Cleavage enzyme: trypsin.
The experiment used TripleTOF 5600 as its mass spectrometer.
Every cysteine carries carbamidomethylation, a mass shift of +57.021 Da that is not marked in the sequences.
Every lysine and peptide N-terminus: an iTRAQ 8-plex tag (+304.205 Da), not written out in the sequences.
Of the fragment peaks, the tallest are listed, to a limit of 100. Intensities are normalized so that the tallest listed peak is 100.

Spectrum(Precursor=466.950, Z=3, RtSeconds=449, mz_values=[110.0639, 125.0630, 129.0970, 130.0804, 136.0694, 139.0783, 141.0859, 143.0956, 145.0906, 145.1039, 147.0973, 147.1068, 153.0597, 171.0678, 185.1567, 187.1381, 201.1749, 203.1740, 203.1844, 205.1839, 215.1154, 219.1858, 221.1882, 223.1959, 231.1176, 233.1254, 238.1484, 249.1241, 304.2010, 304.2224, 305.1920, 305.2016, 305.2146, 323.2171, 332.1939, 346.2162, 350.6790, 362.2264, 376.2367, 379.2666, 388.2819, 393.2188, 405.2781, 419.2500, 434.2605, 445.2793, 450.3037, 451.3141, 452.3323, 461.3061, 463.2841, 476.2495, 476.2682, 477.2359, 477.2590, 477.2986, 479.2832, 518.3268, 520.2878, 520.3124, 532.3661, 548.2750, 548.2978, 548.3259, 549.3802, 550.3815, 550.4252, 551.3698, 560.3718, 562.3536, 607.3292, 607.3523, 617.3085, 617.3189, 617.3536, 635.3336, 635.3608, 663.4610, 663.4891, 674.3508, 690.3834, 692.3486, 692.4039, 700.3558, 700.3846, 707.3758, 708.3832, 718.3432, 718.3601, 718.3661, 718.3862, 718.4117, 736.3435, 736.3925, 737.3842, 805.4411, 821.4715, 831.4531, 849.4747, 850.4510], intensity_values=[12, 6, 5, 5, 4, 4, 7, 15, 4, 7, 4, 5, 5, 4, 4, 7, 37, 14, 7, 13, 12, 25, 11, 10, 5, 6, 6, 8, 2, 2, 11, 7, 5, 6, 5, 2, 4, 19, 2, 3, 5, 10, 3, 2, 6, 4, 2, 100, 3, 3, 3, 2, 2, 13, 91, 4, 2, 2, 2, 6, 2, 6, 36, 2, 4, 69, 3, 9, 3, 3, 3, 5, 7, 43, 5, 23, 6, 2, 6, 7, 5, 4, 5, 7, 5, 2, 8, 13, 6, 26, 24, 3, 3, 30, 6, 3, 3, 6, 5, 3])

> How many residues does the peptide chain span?
Number of residues: 8.

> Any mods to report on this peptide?
None to report.

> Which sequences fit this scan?
GDASTIVK
Assignment confidence: 0.95

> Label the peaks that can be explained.
305.2146 is intact tag, 451.3141 is y_1, 477.2590 is b_2, 520.3124 is a_3, 548.2978 is b_3, 550.3815 is y_2, 607.3292 is a_4, 617.3189 is b_4-H2O, 635.3336 is b_4, 663.4610 is y_3, 708.3832 is a_5, 718.3661 is b_5-H2O, 736.3925 is b_5, 831.4531 is b_6-H2O, 849.4747 is b_6

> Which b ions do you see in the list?
b2, b3, b4, b5 and b6.

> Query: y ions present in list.
y1, y2 and y3.

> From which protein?
Superoxide dismutase (Ahy_B10g104164, A0A444X4W6), residues 87 to 94; the same sequence is also encoded elsewhere (other genes: 1).